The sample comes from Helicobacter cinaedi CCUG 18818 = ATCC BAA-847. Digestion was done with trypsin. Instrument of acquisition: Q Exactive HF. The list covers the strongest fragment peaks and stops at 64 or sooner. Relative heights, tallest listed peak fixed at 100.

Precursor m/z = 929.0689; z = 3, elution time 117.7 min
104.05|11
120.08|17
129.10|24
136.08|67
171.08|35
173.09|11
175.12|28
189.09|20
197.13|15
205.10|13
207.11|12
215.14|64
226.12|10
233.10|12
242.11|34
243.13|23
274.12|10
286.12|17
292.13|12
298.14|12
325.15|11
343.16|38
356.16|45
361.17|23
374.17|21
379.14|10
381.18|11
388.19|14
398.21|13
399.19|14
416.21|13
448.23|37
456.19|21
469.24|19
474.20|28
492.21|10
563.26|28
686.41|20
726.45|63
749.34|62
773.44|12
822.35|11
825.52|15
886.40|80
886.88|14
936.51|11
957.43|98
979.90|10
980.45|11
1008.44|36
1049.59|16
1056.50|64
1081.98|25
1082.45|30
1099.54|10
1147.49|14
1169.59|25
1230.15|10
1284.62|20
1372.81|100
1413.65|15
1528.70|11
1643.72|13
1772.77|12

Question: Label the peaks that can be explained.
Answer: 175.12 y1, 448.23 y3, 563.26 y4, 749.34 y5, 886.40 y6, 957.43 y7, 1056.50 y8, 1169.59 y9, 1284.62 y10, 1413.65 y11, 1643.72 y13, 822.35 y13^2, 1772.77 y14, 886.88 y14^2, 1008.44 y17^2, 1081.98 y18^2, 1147.49 y19^2, 189.09 b2, 361.17 b4, 492.21 b5, 171.08 b2-18, 242.11 b3-18, 343.16 b4-18, 474.20 b5-18, 173.09 internal TA, 205.10 internal TM-28, 233.10 internal TM, 274.12 internal FGS-18, 292.13 internal FGS, 104.05 immonium M, 120.08 immonium F

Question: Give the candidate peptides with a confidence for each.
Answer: STATMMFGSVEDDEDIVAHWDC(+57.02)IR
P(correct): 99%
Likely co-fragmented peptide: ASNTIPLIIYSPSLEIK/2 at m/z 930.03, with 374.17 b4, 686.41 y6, 773.44 y7, 936.51 y8, 1049.59 y9, 1372.81 y12